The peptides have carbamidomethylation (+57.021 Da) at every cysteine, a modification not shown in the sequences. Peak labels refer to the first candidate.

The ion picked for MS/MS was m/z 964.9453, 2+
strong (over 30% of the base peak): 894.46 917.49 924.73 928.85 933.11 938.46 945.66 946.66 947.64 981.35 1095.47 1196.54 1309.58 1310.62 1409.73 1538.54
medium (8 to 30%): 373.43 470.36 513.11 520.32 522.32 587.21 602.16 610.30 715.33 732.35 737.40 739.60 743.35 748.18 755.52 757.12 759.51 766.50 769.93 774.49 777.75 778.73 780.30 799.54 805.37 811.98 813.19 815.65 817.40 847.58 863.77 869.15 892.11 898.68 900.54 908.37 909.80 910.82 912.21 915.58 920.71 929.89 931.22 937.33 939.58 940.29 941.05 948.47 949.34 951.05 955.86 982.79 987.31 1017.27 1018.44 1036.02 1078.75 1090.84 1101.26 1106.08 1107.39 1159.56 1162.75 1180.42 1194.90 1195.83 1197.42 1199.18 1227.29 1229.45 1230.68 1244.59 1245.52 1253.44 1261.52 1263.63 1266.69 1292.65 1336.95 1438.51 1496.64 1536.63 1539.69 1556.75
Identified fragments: 520.32 = y4, 780.30 = y6 +LM[Oxidation], 894.46 = y7 +N, 981.35 = y8 +S, 1095.47 = y9 +N, 1196.54 = y10 +T, 1309.58 = y11 +L, 1409.73 = b13, 1556.75 = b14 +M[Oxidation], 1292.65 = y11-17, 715.33 = b7-18, 817.40 = b8-17, 1018.44 = b10-17, 1244.59 = b12-18, 955.86 = precursor-18^2, 1197.42 = y10 13C, 1245.52 = b12-18 13C, 1310.62 = y11 13C
Potential peptides:
* SNGDFVLTNSNLM[Oxidation]M[Oxidation]PTR, almost certain, 99%
Chemical formula: C79H129N23O29S2 | Calculated mass: 1927.8768 Da | Error: -0.4 ppm | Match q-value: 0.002 | Protein's organism: Ceratopteris richardii | Neutral mass: 1927.876 Da | Residues the ladder does not order: S1-V6, L12-M13, P15-R17

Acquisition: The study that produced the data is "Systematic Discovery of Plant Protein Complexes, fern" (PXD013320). The biological material was derived from Ceratopteris richardii. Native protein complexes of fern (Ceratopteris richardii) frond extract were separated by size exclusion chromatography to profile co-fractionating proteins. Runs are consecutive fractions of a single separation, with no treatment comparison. The sample: run type: fraction series; material: frond extract; extract: native extract, size exclusion chromatography. enzyme=trypsin. Instrument used: Orbitrap Fusion. MS2 resolution: low (0.5 m/z tolerance).